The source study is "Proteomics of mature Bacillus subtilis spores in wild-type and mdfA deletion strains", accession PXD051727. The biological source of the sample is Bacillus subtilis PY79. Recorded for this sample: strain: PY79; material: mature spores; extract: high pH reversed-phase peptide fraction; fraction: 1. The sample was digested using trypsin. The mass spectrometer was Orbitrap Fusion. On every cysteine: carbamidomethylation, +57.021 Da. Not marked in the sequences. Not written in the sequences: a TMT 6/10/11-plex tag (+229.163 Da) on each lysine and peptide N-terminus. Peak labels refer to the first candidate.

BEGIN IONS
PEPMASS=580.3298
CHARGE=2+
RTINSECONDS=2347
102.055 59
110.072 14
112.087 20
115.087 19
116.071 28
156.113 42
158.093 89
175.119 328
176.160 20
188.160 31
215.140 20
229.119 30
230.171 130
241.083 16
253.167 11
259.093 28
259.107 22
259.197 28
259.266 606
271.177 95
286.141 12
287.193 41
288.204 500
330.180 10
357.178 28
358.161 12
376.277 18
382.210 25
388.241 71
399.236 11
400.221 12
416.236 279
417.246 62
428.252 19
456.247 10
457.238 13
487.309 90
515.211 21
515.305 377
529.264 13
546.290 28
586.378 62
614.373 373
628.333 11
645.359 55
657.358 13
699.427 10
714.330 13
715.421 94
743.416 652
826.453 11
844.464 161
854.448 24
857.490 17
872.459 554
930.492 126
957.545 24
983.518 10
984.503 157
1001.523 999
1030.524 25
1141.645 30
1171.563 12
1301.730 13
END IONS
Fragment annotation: {"y(1)+ +R": 175.119, "y(2)+ +L": 288.204, "y(3)+ +E": 417.246, "y(4)+ +E": 546.290, "y(5)+ +V": 645.359, "b(1)+ +G": 287.193, "b(2)+ +E": 416.236, "b(3)+ +V": 515.305, "b(4)+ +V": 614.373, "b(5)+ +E": 743.416, "b(6)+ +E": 872.459, "y(1)-NH3+": 158.093, "y(2)-NH3+": 271.177, "y(3)-H2O+": 399.236, "y(3)-NH3+": 400.221, "y(4)-NH3+": 529.264, "y(5)-NH3+": 628.333, "b(6)-H2O+": 854.448, "a(1)+": 259.197, "a(2)+": 388.241, "a(3)+": 487.309, "a(4)+": 586.378, "a(5)+": 715.421, "a(6)+": 844.464, "int(EV)": 229.119, "int(EE-H2O)": 241.083, "int(EE)": 259.093, "int(VEE)": 358.161, "imm. E": 102.055, "imm. R-NH3": 112.087, "whole tag": 230.171}
First choice: GEVVEELR
Confidence: 99%
Mods: only the fixed ones
Formula: C47[13C]4H87N12[15N]O17
Error: +0.3 ppm
Share of listed intensity explained: 64%
Protein's organism: Bacillus subtilis
Neutral mass: 1158.645 Da